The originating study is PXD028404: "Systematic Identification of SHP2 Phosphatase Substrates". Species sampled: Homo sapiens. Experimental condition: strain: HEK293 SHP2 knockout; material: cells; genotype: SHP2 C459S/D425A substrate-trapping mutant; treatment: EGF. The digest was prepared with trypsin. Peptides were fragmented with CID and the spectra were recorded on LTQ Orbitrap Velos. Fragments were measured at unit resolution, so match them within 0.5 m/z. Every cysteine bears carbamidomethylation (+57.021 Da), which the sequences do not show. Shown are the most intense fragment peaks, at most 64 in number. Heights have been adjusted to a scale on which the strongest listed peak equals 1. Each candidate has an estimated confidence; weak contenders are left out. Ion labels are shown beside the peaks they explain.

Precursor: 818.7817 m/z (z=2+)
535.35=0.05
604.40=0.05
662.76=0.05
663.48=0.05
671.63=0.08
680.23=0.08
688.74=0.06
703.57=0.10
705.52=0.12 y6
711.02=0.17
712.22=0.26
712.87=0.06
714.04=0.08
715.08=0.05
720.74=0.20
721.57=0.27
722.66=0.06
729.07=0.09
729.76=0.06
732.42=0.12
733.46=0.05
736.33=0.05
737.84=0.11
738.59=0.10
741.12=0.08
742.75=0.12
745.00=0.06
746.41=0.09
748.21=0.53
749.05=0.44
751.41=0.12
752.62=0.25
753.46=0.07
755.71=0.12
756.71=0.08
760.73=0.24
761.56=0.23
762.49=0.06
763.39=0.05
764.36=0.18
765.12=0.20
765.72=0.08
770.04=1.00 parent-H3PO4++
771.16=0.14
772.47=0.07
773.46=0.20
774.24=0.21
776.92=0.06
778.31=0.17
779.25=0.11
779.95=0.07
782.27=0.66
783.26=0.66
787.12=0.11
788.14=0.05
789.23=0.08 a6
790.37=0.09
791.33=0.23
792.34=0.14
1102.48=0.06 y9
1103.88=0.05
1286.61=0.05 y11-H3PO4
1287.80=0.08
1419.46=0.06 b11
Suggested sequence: DHS(+79.97)DS(+79.97)DDQM(+15.99)LVAK (99%)
Mods: phosphorylation on S3, phosphorylation on S5 and oxidation on M9 | Error: -2.2 ppm | Backbone bonds with an ion: 3 of 12 | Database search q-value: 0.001 | Precursor neutral mass: 1635.549 Da